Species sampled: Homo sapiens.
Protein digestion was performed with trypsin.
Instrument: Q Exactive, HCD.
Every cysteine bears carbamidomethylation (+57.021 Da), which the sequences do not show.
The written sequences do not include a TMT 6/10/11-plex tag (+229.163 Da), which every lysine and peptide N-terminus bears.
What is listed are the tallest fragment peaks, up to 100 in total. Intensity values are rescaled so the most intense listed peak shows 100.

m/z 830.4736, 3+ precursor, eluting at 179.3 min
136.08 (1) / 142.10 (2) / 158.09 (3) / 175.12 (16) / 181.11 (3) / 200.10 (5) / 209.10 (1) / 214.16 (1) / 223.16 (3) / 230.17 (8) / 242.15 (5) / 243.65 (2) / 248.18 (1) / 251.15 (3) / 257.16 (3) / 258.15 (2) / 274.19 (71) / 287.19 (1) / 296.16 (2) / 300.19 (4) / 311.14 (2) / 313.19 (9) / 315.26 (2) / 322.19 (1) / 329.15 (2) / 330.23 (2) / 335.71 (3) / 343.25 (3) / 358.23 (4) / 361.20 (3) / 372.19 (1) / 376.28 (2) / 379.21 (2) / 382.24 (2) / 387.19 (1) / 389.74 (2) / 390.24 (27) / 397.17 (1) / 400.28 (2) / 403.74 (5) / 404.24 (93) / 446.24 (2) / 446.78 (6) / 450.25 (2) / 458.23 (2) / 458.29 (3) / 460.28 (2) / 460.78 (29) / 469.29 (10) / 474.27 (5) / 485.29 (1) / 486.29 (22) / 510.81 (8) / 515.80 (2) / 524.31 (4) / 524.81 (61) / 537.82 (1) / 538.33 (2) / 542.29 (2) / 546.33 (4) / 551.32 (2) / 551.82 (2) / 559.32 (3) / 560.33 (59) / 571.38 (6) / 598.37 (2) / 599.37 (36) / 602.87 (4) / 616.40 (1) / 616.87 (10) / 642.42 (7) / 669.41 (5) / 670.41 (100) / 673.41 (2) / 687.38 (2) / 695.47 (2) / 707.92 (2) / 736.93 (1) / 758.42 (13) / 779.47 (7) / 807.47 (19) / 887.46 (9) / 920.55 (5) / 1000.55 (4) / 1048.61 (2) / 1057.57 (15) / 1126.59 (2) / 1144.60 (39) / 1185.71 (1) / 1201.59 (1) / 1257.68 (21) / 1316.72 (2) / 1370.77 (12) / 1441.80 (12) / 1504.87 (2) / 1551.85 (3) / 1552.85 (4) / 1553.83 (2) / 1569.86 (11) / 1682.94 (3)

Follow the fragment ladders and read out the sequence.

The neutral mass is 2488.399 Da for the 3+ precursor at m/z 830.4736.

y series, reading in from the C-terminus, initial value water plus a proton (19.018):
y1 175.12: +156.10 = R
y2 274.19: +99.07 = V
y4 446.24: +172.05 = a gap (could be D + G, in either order)
y5 559.32: +113.08 = L/I
y6 687.38: +128.06 = Q
y7 758.42: +71.04 = A
y8 887.46: +129.04 = E
y9 1000.55: +113.09 = L/I
y10 1057.57: +57.02 = G
y11 1144.60: +87.03 = S
y12 1257.68: +113.08 = L/I
y13 1370.77: +113.09 = L/I
y14 1441.80: +71.03 = A
y15 1569.86: +128.06 = Q
y16 1682.94: +113.08 = L/I
Remainder from the last y ion to MH+: 806.47 = residues left unassigned

b-ion series, N-terminus onward, starting at 1.007 (a proton):
b1 287.19: +286.18 = G with the terminal +229.16
b2 358.23: +71.04 = A
b3 486.29: +128.06 = Q
b4 599.37: +113.08 = L/I
b5 670.41: +71.04 = A
b6 807.47: +137.06 = H
b7 920.55: +113.08 = L/I
b8 1048.61: +128.06 = Q

From these steps alone: GAQLAHLQALLSGLEAQL[172.05 Da]VR. Each L may be isoleucine.

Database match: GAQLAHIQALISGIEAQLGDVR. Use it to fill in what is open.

The gap of 172.05 is GD, calculated 172.048.
Whole peptide: calculated 2488.396 Da, measured 2488.399.

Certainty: 99%
Peak labels: 158.09 (y1-17); 175.12 (y1); 181.11 (int AH-28); 200.10 (int AQ); 209.10 (int AH); 214.16 (int QL-28); 223.16 (int HI-28); 230.17 (whole tag); 242.15 (int QL); 251.15 (int HI); 257.16 (y2-17); 258.15 (int ISG); 274.19 (y2); 287.19 (b1); 311.14 (int EAQ-18); 313.19 (int AQL); 322.19 (int LAH); 329.15 (int EAQ); 330.23 (a2); 358.23 (b2); 372.19 (y3-17); 379.21 (int HIQ); 387.19 (int SGIE); 404.24 (b6(2+)); 446.24 (y4); 450.25 (int QLAH); 458.29 (a3); 460.78 (b7(2+)); 486.29 (b3); 515.80 (b8-18(2+)); 524.81 (b8(2+)); 542.29 (y5-17); 551.32 (b9-18(2+)); 551.82 (b9-17(2+)); 559.32 (y5); 560.33 (b9(2+)); 571.38 (a4); 599.37 (b4); 616.87 (b10(2+)); 642.42 (a5); 670.41 (b5); 673.41 (b11(2+)); 687.38 (y6); 707.92 (b12-18(2+)); 758.42 (y7); 779.47 (a6); 807.47 (b6); 887.46 (y8); 920.55 (b7); 1000.55 (y9); 1048.61 (b8); 1057.57 (y10); 1126.59 (y11-18); 1144.60 (y11); 1257.68 (y12); 1370.77 (y13); 1441.80 (y14); 1551.85 (y15-18); 1552.85 (y15-17); 1569.86 (y15); 1682.94 (y16)